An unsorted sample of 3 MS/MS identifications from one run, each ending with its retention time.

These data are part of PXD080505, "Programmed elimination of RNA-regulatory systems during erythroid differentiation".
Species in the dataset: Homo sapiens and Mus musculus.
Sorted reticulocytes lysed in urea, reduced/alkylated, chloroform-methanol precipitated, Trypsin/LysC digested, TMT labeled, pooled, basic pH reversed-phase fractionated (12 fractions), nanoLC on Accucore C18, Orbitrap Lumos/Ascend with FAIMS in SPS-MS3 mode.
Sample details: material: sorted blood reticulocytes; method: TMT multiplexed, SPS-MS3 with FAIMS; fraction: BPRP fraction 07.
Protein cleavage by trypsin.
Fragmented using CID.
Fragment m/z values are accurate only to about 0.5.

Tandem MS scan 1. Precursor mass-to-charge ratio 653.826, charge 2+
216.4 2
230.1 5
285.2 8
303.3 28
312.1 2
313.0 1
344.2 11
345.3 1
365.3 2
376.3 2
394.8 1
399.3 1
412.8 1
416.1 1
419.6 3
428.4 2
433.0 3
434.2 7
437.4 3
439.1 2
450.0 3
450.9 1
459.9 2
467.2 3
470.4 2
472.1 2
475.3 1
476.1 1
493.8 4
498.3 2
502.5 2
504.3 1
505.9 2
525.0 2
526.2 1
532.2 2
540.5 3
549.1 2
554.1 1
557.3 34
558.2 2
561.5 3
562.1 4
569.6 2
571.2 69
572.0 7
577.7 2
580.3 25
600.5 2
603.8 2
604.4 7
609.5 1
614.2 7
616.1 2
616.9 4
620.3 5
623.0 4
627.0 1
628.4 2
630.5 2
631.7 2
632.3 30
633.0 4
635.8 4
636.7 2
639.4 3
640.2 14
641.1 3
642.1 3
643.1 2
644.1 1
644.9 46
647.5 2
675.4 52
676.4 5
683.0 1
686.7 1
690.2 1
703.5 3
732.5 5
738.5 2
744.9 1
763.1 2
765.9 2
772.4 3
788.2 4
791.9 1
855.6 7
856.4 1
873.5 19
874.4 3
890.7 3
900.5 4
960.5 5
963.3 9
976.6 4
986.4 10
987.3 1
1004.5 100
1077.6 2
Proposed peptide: (tmt)-NPYAPTMHF
Assignment confidence: very high
Labelled peaks:
- 303.3: y2
- 434.2: y3
- 632.3: y5
- 963.3: y8
- 344.2: b1
- 604.4: b3
- 675.4: b4
- 772.4: b5
- 873.5: b6
- 1004.5: b7
- 571.2: b8^2
- 285.2: y2-H2O
- 614.2: y5-H2O
- 986.4: b7-H2O
- 644.9: precursor-H2O^2
- 676.4: b4 13C
- 874.4: b6 13C
- 987.3: b7-H2O 13C
Elution time: 27.7 minutes

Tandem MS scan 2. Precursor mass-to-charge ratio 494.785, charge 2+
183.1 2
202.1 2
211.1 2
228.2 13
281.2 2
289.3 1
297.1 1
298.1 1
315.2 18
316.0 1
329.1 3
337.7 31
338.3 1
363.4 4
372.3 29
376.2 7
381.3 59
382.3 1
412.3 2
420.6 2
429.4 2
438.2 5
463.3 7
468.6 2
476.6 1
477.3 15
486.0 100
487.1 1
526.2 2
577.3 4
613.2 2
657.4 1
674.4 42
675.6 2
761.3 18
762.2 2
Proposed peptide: INSPNSK(tmt)
Assignment confidence: very high
Labelled peaks:
- 376.2: y1
- 463.3: y2
- 577.3: y3
- 674.4: y4
- 337.7: y4^2
- 761.3: y5
- 381.3: y5^2
- 438.2: y6^2
- 228.2: b2
- 315.2: b3
- 372.3: y5-H2O^2
- 429.4: y6-H2O^2
- 211.1: b2-NH3
- 486.0: precursor-H2O^2
- 675.6: y4 13C
- 762.2: y5 13C
Elution time: 6.5 minutes

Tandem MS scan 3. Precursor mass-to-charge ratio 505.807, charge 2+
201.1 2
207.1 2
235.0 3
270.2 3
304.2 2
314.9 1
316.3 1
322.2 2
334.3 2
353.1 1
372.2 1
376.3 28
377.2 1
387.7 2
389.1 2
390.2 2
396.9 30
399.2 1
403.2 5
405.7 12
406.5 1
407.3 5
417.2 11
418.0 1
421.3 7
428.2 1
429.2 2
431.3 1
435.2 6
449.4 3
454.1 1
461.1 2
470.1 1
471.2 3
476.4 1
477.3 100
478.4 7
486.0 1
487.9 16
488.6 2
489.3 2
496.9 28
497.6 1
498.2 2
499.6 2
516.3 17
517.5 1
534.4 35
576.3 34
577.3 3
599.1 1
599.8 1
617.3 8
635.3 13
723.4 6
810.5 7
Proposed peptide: LSSFVTK(tmt)
Assignment confidence: very high
Labelled peaks:
- 376.3: y1
- 477.3: y2
- 576.3: y3
- 723.4: y4
- 810.5: y5
- 405.7: y5^2
- 449.4: y6^2
- 435.2: b4
- 534.4: b5
- 635.3: b6
- 396.9: y5-H2O^2
- 270.2: b3-H2O
- 417.2: b4-H2O
- 516.3: b5-H2O
- 617.3: b6-H2O
- 407.3: a4
- 496.9: precursor-H2O^2
- 377.2: y1 13C
- 478.4: y2 13C
- 577.3: y3 13C
Elution time: 22.4 minutes